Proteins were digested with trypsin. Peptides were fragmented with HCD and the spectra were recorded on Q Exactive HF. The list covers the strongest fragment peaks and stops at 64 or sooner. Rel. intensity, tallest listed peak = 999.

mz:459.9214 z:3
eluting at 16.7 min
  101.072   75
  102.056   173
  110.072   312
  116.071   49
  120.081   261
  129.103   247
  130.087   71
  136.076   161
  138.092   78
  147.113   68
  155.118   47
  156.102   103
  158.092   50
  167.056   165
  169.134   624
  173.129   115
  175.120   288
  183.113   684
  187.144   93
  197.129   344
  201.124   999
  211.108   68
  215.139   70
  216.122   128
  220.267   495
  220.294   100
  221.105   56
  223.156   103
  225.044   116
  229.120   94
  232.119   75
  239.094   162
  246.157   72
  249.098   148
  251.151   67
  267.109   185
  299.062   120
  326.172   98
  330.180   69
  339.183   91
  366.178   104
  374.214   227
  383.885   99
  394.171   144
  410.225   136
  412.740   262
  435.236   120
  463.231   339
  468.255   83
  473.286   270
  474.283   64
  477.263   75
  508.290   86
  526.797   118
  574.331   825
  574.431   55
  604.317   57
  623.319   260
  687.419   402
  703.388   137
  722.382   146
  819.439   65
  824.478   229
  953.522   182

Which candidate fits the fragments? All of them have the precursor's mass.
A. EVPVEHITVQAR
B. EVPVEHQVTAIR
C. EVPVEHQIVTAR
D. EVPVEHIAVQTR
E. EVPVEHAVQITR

A
b and y ions with a match: 13 for A, 9 for B, 10 for C, 10 for D and 9 for E.

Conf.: 0.99
Matched peaks: imm Q = 101.072 | a1 = 102.056 | imm H = 110.072 | y1-NH3 = 158.092 | VP-CO internal = 169.134 | y1 = 175.120 | IT-CO internal = 187.144 | VP internal = 197.129 | a2 = 201.124 | b2-H2O = 211.108 | IT internal = 215.139 | HI-CO internal = 223.156 | b2 = 229.120 | y2 = 246.157 | EH-H2O internal = 249.098 | HI internal = 251.151 | EH internal = 267.109 | b3 = 326.172 | VEH internal = 366.178 | y3 = 374.214 | y10(3+) = 383.885 | y7(2+) = 412.740 | PVEH internal = 463.231 | y8-H2O(2+) = 468.255 | y4 = 473.286 | y8(2+) = 477.263 | y9(2+) = 526.797 | y5 = 574.331 | y6 = 687.419 | y7 = 824.478 | y8 = 953.522